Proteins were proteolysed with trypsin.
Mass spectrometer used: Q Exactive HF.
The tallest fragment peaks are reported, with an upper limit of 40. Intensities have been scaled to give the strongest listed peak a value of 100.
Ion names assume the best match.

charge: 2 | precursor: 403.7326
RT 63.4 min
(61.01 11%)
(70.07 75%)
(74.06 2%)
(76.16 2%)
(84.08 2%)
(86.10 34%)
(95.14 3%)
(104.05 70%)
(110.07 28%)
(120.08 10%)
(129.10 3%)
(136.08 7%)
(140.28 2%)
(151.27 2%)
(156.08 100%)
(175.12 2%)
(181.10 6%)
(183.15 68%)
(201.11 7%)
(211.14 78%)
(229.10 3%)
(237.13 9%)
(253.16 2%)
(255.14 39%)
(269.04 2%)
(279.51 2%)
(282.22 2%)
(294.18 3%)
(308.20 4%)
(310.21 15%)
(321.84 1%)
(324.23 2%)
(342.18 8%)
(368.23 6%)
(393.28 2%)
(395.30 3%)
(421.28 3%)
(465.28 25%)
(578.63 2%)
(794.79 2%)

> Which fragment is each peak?
ion	m/z
immonium P	70.07
immonium L/I	86.10
immonium M	104.05
immonium H	110.07
y1	156.08
int(PL-CO)	183.15
a2	201.11
int(PL)	211.14
b2	229.10
y2-H2O	237.13
y2	255.14
int(PLP)	308.20
int(PLV)	310.21
int(LPL)	324.23
b3	342.18
y3	368.23
int(PLPL)	421.28
y4	465.28

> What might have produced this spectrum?
MPLPLVH - good, 95%

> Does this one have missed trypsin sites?
None.

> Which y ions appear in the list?
y1, y2, y3 and y4.